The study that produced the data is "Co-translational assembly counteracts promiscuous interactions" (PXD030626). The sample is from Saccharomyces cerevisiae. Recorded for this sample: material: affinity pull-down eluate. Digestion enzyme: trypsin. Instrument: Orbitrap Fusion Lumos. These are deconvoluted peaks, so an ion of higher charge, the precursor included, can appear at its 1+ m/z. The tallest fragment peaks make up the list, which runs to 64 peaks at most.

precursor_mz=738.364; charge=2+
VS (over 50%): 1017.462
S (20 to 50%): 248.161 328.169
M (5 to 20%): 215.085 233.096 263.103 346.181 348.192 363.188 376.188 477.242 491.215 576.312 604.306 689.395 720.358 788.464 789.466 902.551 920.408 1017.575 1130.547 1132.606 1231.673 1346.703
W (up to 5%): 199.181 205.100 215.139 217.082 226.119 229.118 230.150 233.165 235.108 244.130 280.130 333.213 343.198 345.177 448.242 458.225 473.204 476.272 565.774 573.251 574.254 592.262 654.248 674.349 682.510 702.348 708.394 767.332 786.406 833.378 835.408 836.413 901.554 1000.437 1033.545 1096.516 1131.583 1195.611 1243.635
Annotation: 604.306 y5, 833.378 y7, 920.408 y8, 1017.462 y9, 1130.547 y10, 565.774 y10++, 1243.635 y11, 233.096 b2, 346.181 b3, 1000.437 y9-NH3, 215.085 b2-H2O, 328.169 b3-H2O, 205.100 a2
ID: MTILPSNDNSVER
Match confidence: near certain, 99%
Matched intensity: 39%
Backbone bonds with an ion: 6 of 12
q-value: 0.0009
Source protein: Ubiquitin ligase-binding protein BUL2 (BUL2, Q03758)
Location: 141-153
Precursor neutral mass: 1474.713 Da
Residues whose order the peaks leave open: M1-T2, N7-D8, N9-R13